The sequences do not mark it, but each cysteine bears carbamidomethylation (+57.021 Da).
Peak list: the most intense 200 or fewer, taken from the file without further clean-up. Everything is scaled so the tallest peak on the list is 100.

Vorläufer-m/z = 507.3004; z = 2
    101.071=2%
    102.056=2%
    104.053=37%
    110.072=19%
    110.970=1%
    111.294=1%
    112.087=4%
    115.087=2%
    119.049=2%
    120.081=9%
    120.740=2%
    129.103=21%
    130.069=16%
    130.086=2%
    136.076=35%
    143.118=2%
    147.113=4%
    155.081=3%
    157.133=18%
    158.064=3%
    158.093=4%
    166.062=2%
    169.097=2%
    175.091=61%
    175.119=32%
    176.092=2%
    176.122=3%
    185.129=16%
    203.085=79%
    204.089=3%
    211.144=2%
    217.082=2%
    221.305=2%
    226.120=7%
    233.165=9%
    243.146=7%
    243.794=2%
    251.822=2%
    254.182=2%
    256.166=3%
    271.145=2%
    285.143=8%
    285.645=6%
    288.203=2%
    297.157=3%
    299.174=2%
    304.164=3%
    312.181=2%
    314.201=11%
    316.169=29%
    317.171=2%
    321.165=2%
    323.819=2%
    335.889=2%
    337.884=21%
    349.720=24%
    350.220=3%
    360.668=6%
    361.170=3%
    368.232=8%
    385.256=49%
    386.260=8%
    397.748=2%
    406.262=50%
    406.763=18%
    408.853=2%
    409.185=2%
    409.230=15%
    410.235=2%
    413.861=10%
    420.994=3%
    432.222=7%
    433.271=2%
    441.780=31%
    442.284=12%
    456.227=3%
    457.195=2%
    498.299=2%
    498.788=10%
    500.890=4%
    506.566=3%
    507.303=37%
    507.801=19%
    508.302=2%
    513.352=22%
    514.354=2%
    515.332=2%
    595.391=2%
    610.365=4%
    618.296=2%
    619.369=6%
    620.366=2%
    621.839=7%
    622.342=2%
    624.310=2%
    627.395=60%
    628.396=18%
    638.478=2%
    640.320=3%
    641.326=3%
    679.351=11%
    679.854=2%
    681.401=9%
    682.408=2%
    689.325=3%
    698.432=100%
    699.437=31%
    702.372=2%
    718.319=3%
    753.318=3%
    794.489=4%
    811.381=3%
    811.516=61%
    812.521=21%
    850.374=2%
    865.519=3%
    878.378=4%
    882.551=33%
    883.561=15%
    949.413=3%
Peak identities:
ion	m/z
y6	698.432
b2	203.085
a2	175.091
y7	811.516
y5	627.395
y7++	406.262
y3	385.256
immonium M	104.053
precursor++	507.303
y8	882.551
y1	175.119
y8++	441.780
y6 13C	699.437
b3	316.169
y6++	349.720
y4	513.352
y7 13C	812.521
precursor++ 13C	507.801
y7++ 13C	406.763
internal AL-CO	157.133
y5 13C	628.396
internal AL	185.129
y8 13C	883.561
y8++ 13C	442.284
y5++	314.201
precursor-NH3++	498.788
y6-NH3	681.401
y3-NH3	368.232
y3 13C	386.260
internal NK	243.146
y7-NH3	794.489
y1-NH3	158.093
immonium R-NH3	112.087
y5-NH3	610.365
b2 13C	204.089
internal ALA	256.166
y6++ 13C	350.220
y1 13C	176.122
y8-NH3	865.519
y6-NH3 13C	682.408
y8-NH3++	433.271
b3 13C	317.171
internal LAN	299.174
internal PL	211.144
a2 13C	176.092
precursor++ 13C2	508.302
precursor-H2O++	498.299
y4 13C	514.354
y7-NH3++	397.748
y2	288.203
Putative IDs: {"MALANKPLR": "confident, 99%"}
Formula: C44H80N14O11S | Mass error: +1.1 ppm | Bonds covered: 8 of 8 | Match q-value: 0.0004 | Protein: Lysine-specific demethylase 2B (KDM2B, Q8NHM5) | Position in protein: 879-887 | Precursor neutral mass: 1012.586 Da

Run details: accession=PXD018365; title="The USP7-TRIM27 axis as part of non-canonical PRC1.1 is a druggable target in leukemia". The sample under study is from Homo sapiens. Sample conditions: strain: K562; genotype: expressing GFP-RING1B; treatment: vehicle (DMSO); extract: GFP-Trap pull-down. The enzyme used for digestion was trypsin. Instrument: Q Exactive; fragmentation: HCD.